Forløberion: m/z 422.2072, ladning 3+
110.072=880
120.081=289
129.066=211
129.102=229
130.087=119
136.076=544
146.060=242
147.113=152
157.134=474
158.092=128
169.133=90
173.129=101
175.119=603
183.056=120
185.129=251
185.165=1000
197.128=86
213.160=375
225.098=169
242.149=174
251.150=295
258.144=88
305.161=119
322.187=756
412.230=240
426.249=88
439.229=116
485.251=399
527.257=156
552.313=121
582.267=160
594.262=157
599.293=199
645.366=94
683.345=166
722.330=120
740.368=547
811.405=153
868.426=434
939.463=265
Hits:
1. ALHSQENYFR (confidence 99%)
Modified residues: none
Chemical formula: C56H81N17O17
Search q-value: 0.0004
Observed mass: 1263.600 Da
Residues the ladder does not order: A1-L2, S4-E6, Y8-F9
Labelled peaks:
110.072=880 [imm H]
120.081=289 [imm F]
129.066=211 [n/a]
129.102=229 [n/a]
130.087=119 [n/a]
136.076=544 [imm Y]
146.060=242 [n/a]
147.113=152 [n/a]
157.134=474 [a2]
158.092=128 [y1-NH3]
169.133=90 [n/a]
173.129=101 [n/a]
175.119=603 [y1]
183.056=120 [n/a]
185.129=251 [b2]
185.165=1000 [n/a]
197.128=86 [n/a]
213.160=375 [n/a]
225.098=169 [HS internal]
242.149=174 [n/a]
251.150=295 [LH internal]
258.144=88 [n/a]
305.161=119 [y2-NH3]
322.187=756 [b3]
412.230=240 [n/a]
426.249=88 [n/a]
439.229=116 [n/a]
485.251=399 [y3]
527.257=156 [n/a]
552.313=121 [n/a]
582.267=160 [y4-NH3]
594.262=157 [n/a]
599.293=199 [y4]
645.366=94 [n/a]
683.345=166 [n/a]
722.330=120 [n/a]
740.368=547 [n/a]
811.405=153 [n/a]
868.426=434 [n/a]
939.463=265 [n/a]

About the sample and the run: Organisms in this study: Spodoptera frugiperda and Trichoplusia ni. Sample conditions: strain: Sf21; material: cells; extract: tryptic peptides, high pH reversed-phase prefractionated; method: MaxQuant Andromeda peak list, HCD FTMS. Proteins were cut into peptides with trypsin. The peak lists were processed by MaxQuant, which moves fragments of known charge to their 1+ m/z.